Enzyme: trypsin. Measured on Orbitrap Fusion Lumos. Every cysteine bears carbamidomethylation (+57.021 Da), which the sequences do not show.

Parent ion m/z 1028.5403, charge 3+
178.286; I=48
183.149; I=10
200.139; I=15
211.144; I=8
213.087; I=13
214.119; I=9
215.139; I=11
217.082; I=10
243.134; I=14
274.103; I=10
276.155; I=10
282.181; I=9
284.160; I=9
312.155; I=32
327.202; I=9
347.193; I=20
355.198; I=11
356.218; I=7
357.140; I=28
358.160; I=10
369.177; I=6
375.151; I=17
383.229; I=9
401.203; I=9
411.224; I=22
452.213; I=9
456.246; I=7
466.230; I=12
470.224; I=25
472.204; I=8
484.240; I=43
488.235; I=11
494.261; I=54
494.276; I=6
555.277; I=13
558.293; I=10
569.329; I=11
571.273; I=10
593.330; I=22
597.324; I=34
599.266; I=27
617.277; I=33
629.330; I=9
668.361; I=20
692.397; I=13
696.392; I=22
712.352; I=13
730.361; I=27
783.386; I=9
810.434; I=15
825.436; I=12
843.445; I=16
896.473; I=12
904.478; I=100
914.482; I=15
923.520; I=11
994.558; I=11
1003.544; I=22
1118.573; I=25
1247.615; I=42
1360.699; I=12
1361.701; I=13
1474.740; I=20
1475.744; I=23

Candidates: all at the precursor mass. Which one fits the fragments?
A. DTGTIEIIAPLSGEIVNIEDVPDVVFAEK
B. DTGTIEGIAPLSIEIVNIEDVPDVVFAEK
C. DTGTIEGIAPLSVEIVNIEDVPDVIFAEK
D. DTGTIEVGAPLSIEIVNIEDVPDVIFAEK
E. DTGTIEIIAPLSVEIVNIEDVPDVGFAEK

(A)
b and y ions with a match: 19 for A, 16 for B, 9 for C, 9 for D and 11 for E.

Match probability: 0.99
Identified fragments:
- y2+ +EK, 276.155
- y3+ +A, 347.193
- y4+ +F, 494.261
- y5+ +V, 593.330
- y6+ +V, 692.397
- y8+ +PD, 904.478
- y9+ +V, 1003.544
- y10+ +D, 1118.573
- y11+ +E, 1247.615
- y12+ +I, 1360.699
- y13+ +N, 1474.740
- b2+ +DT, 217.082
- b3+ +G, 274.103
- b4+ +T, 375.151
- b5+ +I, 488.235
- b6+ +E, 617.277
- b7+ +I, 730.361
- b8+ +I, 843.445
- b9+ +A, 914.482
- b4-H2O+, 357.140
- b5-H2O+, 470.224
- b6-H2O+, 599.266
- b7-H2O+, 712.352
- b8-H2O+, 825.436
- b9-H2O+, 896.473
- int. PL-CO, 183.149
- int. PL, 211.144
- int. PD, 213.087
- int. VN, 214.119
- int. TI, 215.139
- int. IE, 243.134
- int. IAP, 282.181
- int. DVP, 312.155
- int. IVN, 327.202
- int. PLSG, 355.198
- int. IEI, 356.218
- int. IED, 358.160
- int. GTIE, 401.203
- int. VPDV, 411.224
- int. EIVN, 456.246
- int. NIED, 472.204
- int. PLSGE, 484.240
- int. PDVVF, 558.293
- int. PLSGEI, 597.324
- int. PDVVFA, 629.330
- y12+ 13C, 1361.701
- y13+ 13C, 1475.744